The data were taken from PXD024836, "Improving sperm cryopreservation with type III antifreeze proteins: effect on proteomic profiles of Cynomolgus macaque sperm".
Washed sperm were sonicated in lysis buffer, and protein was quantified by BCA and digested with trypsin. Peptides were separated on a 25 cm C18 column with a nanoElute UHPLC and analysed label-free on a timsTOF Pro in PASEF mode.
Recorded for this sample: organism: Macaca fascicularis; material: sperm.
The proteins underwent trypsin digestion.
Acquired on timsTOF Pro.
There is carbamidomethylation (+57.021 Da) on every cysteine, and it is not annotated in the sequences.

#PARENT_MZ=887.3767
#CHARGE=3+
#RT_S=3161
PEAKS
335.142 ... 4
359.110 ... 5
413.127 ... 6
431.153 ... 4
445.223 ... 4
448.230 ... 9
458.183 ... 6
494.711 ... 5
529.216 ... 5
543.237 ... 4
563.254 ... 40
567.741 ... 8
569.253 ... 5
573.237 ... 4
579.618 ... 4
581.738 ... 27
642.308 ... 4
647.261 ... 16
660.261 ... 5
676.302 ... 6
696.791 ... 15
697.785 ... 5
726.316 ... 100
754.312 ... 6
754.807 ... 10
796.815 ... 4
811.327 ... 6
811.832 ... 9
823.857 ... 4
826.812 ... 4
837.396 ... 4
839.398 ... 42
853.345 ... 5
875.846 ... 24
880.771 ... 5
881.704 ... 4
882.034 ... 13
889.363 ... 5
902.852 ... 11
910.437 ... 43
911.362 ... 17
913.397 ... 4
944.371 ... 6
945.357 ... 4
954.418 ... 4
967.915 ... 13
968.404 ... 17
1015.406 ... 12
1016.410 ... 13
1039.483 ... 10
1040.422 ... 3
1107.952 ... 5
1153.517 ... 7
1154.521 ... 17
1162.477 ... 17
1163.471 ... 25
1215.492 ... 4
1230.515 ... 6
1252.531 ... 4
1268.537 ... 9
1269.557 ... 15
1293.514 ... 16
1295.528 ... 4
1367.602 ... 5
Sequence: unknown